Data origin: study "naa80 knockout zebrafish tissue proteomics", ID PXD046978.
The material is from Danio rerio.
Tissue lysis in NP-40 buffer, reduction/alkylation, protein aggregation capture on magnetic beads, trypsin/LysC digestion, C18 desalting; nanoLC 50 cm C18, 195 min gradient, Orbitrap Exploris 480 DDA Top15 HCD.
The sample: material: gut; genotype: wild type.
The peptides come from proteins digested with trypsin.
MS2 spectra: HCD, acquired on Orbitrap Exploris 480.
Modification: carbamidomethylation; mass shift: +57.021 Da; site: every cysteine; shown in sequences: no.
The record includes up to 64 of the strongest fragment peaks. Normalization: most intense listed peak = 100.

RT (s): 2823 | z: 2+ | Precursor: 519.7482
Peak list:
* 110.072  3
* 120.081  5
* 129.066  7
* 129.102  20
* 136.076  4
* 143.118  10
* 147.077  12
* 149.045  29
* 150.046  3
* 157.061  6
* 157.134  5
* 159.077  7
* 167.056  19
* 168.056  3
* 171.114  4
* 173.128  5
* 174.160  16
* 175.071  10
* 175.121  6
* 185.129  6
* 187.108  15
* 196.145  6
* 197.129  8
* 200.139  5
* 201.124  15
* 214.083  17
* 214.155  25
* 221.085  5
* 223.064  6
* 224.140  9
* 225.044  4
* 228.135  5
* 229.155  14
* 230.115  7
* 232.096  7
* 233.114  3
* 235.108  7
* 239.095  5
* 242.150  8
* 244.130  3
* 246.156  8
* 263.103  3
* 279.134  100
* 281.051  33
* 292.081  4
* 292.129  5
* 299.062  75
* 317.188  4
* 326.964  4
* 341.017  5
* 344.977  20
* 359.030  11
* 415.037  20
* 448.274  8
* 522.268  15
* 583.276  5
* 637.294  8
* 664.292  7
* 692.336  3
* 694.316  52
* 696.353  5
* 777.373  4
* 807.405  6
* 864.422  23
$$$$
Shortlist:
#1 SSGLGDFEAR [near certain]
Precursor error: +3.9 ppm; Matched intensity: 24%; Cleavages seen: 8 of 9; Species: Danio rerio; Precursor neutral mass: 1037.482 Da; Stretches of unproven order: none
Explained peaks:
694.316  y6
864.422  y8
214.083  b3-18
522.268  y4
147.077  a2
175.071  b2
637.294  y5
246.156  y2
664.292  b7
232.096  b3
807.405  y7
157.061  b2-18
175.121  y1
228.135  GLG internal
120.081  immonium F